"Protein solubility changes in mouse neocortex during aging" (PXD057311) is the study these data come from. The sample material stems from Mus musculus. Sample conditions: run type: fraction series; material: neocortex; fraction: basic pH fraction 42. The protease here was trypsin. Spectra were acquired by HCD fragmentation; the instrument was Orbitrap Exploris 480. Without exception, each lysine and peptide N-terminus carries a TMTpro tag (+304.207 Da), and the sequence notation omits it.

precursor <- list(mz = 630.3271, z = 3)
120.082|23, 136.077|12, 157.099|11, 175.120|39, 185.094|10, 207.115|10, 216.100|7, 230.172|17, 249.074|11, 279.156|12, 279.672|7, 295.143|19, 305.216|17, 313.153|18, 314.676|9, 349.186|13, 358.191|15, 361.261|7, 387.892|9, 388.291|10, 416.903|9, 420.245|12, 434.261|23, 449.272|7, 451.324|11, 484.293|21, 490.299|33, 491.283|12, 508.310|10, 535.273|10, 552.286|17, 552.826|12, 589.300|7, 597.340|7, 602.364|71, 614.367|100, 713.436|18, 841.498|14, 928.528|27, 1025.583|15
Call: DHASIQMNVAEVDR
Confidence in the match: 0.90
Next best: none found
Chemical formula: C72[13C]7H130N22[15N]2O27S | Theoretical neutral mass: 1887.9434 Da | Intensity explained: 18% | Backbone bonds with an ion: 6 of 13 | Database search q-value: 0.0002 | Precursor neutral mass: 1887.959 Da | Order taken from the database: I5-V9, A10-D13
Explained peaks: {"175.120": "y1", "305.216": "tag ion", "358.191": "b4++", "349.186": "b4-H2O++", "279.156": "b2++", "420.245": "b1", "314.676": "b3++", "589.300": "y5"}